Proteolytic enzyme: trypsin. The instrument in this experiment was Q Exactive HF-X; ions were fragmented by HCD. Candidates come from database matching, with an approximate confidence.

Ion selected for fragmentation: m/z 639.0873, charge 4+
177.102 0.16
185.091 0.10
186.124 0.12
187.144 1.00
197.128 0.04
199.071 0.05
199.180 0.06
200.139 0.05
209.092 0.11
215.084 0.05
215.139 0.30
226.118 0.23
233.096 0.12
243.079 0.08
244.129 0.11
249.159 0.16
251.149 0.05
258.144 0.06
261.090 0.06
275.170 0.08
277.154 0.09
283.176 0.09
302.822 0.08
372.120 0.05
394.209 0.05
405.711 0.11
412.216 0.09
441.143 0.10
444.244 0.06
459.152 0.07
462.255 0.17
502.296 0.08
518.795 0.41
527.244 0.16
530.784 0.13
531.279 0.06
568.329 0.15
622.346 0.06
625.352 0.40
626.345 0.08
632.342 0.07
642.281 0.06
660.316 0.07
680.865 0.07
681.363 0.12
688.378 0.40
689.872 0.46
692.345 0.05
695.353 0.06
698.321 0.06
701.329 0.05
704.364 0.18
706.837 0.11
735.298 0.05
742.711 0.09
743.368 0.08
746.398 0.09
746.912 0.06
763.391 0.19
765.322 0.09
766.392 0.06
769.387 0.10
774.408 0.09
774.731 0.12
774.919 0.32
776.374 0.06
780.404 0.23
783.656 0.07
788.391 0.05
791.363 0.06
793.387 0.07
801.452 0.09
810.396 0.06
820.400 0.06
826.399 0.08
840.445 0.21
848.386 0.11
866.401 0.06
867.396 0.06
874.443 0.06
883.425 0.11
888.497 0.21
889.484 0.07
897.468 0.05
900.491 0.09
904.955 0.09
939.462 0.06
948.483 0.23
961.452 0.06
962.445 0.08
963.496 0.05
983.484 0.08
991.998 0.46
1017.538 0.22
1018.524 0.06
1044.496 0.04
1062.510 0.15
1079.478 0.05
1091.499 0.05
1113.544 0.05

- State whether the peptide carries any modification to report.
  No modification to report.

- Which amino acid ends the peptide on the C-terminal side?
  Residue: arginine (R).

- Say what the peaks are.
  622.346 y5, 405.711 y7^2+ +GM, 462.255 y8^2+ +L, 518.795 y9^2+ +I, 568.329 y10^2+ +V, 625.352 y11^2+ +N, 689.872 y12^2+ +E, 774.919 y14^2+ +GI, 840.445 y15^2+ +M, 904.955 y16^2+ +E, 948.483 y17^2+ +S, 991.998 y18^2+ +S, 704.364 y19^3+ +K, 742.711 y20^3+ +D, 780.404 y21^3+ +I, 215.139 b2 +TI, 874.443 b8, 1062.510 b10 +MG, 774.731 b21^3+, 793.387 y7-NH3, 680.865 y12-H2O^2+, 681.363 y12-NH3^2+, 983.484 y18-NH3^2+, 197.128 b2-H2O, 1044.496 b10-H2O, 701.329 b13-NH3^2+, 187.144 a2, 244.129 int. DK, 444.244 int. IDKS

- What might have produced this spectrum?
  TIIDKSSEMGIENVILGMPHRGR
How sure: confident
Probably co-isolated: EMESIWNLQK, 2+, precursor 639.31. Ions: 261.090 b2, 275.170 y2, 502.296 y4, 688.378 y5, 888.497 y7, 1017.538 y8